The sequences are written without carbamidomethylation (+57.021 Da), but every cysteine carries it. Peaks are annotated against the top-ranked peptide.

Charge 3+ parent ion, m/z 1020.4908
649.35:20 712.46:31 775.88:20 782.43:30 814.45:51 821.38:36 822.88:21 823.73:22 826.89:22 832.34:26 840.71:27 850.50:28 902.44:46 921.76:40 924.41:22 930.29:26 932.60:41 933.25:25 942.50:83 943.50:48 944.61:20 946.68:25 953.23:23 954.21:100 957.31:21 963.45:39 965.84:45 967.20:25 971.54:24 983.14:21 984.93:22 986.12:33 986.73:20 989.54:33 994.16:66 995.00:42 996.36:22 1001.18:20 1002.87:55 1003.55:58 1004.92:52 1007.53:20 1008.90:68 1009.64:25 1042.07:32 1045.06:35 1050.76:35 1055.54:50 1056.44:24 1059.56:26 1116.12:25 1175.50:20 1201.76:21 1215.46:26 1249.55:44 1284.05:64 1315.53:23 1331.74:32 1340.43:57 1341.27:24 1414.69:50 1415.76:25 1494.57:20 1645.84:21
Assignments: y5 712.46 | y13++ 823.73 | b15++ 832.34 | y7-H2O 924.41 | y16++ 930.29 | y7 942.50 | y7 iso1 943.50 | b17++ 946.68 | b8 971.54 | y25+++ 983.14 | b18++ 1002.87 | y18++ 1045.06 | y8 1055.54 | y8 iso1 1056.44 | b19++ 1059.56 | b10 1201.76 | b22++ 1284.05 | b12 1315.53 | b23++ 1340.43 | b13 1414.69 | b13 iso1 1415.76 | y13 1645.84
Likeliest peptide: LEADHEYLTEGGVFTNDLIETW(diox)ISFK (prob. 0.35)
Precursor neutral mass: 3058.451 Da

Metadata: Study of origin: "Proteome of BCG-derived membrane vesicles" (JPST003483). Origin (species): Mycobacterium tuberculosis variant bovis BCG. The sample: strain: BCG; material: membrane vesicles; extract: SDS-PAGE in-gel tryptic digest. Peptides were generated by digestion with trypsin. Mass spectrometer used: LTQ Orbitrap Velos Pro. The fragment scans are low resolution (about ±0.5 m/z).